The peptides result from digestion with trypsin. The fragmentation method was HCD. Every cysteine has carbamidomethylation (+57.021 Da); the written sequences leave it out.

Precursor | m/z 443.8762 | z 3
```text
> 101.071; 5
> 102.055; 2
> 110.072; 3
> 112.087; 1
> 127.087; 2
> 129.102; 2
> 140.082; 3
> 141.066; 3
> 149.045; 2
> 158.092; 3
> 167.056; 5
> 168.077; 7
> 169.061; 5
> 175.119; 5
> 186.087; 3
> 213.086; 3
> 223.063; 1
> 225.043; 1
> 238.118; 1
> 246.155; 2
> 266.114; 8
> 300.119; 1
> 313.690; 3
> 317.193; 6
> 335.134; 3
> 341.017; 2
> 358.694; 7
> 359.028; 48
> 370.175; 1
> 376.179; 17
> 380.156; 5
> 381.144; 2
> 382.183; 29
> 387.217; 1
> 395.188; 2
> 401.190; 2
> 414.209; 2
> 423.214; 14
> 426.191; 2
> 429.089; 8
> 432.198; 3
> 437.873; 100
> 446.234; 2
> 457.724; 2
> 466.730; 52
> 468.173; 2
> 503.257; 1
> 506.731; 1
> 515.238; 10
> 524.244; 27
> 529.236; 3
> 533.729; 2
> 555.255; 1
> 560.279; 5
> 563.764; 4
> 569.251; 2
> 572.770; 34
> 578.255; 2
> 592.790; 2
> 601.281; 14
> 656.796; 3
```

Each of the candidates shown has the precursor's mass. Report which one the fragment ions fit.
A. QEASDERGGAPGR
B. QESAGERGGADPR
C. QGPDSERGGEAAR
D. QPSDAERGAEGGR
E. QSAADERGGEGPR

C, i.e. QGPDSERGGEAAR. Matched b and y ions per candidate: 4 for A, 4 for B, 14 for C, 3 for D and 3 for E.

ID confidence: almost certain
Annotation:
175.119,y1
246.155,y2
317.193,y3
446.234,y4
503.257,y5
560.279,y6
358.694,y7++
423.214,y8++
466.730,y9++
524.244,y10++
572.770,y11++
382.183,y11+++
601.281,y12++
401.190,y12+++
186.087,b2
578.255,b12++
414.209,y8-H2O++
457.724,y9-H2O++
515.238,y10-H2O++
563.764,y11-H2O++
168.077,b2-H2O
169.061,b2-NH3
266.114,b3-NH3
380.156,b4-H2O
381.144,b4-NH3
468.173,b5-NH3
533.729,b11-H2O++
569.251,b12-H2O++
101.071,a1
158.092,a2
437.873,precursor-H2O+++
213.086,internal PD
300.119,internal PDS
102.055,Imm-E
112.087,Imm-R-NH3